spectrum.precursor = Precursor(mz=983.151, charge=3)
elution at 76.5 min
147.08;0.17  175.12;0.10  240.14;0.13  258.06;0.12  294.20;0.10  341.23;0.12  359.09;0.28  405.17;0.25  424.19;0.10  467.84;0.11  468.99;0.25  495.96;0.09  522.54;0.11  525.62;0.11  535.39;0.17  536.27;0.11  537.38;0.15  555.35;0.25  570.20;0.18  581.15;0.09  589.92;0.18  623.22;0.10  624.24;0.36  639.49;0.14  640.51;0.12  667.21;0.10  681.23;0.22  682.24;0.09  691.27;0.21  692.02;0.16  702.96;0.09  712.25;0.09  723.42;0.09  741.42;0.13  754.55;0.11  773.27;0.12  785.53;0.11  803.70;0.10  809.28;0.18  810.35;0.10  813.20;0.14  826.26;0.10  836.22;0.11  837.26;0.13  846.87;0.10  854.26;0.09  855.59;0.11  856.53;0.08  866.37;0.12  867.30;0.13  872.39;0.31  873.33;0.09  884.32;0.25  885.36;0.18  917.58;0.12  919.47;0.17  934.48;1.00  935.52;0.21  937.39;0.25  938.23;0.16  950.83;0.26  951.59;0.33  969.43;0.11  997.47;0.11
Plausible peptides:
  EAVDRELALGPSAQEPSAGPSGSGEPVPSR (0.90)
Chemical formula: C123H199N37O47 | Calculated monoisotopic mass: 2946.4319 Da | Backbone bonds with an ion: 10 of 29 | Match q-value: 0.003 | Source protein: Endonuclease 8-like 2 (Neil2, Q6R2P8) | Residues: 79-108 | Stretches of unproven order: E1-L7, G10-S12, A13-E15, P16-G19, P20-S23, G24-E25, P26-V27, P28-S29
Ion assignments: y1 (175.12) | y3 (359.09) | y11++ (535.39) | y5 (555.35) | y6-NH3 (667.21) | y15++ (691.27) | y7 (741.42) | b7 (813.20) | y18++ (855.59) | b8-H2O (866.37) | b8 (884.32) | b9 (997.47)

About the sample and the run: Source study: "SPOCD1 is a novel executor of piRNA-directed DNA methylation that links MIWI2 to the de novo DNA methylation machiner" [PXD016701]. The sample was obtained from Mus musculus. Sample details: material: foetal testis; time: embryonic day 16.5; genotype: wild type; treatment: benzonase; extract: anti-HA immunoprecipitation. Peptides were generated by digestion with trypsin. Spectra from Orbitrap Fusion Lumos, fragmentation method HCD. Expect fragment mass errors of up to 0.5 m/z.